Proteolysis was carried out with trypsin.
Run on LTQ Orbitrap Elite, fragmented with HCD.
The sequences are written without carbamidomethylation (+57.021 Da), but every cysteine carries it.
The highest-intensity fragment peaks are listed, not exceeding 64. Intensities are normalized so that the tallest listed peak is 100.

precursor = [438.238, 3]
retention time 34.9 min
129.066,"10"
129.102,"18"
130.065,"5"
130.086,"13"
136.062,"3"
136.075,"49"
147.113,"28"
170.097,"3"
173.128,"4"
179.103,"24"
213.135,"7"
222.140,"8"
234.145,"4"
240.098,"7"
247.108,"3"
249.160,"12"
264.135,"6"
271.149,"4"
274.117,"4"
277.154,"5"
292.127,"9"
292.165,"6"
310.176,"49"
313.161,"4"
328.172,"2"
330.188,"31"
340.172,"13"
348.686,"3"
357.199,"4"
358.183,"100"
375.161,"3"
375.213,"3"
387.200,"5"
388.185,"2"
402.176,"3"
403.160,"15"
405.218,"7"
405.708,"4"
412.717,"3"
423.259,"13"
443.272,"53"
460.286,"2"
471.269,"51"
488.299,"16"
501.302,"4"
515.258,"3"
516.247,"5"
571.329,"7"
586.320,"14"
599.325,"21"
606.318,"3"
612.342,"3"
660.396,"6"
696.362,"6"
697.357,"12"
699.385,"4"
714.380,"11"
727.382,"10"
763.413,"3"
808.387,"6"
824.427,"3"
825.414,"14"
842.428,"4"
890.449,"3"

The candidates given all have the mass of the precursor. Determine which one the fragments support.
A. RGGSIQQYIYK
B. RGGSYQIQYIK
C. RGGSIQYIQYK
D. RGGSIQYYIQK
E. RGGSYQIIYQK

A, that is, RGGSIQQYIYK. Matched b and y fragment ions: 11 for A, 5 for B, 8 for C, 7 for D and 3 for E.

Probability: 99%
What each peak is: 129.102 y1-H2O; 130.086 y1-NH3; 136.075 imm(Y); 147.113 y1; 249.160 YI-CO internal; 264.135 QY-CO internal; 271.149 b3; 277.154 YI internal; 292.127 QY internal; 292.165 y2-H2O; 310.176 y2; 330.188 a4; 340.172 b4-H2O; 358.183 b4; 423.259 y3; 443.272 a5; 471.269 b5; 571.329 a6; 586.320 y4; 599.325 b6; 697.357 y5-NH3; 699.385 a7; 714.380 y5; 727.382 b7; 825.414 y6-NH3; 890.449 b8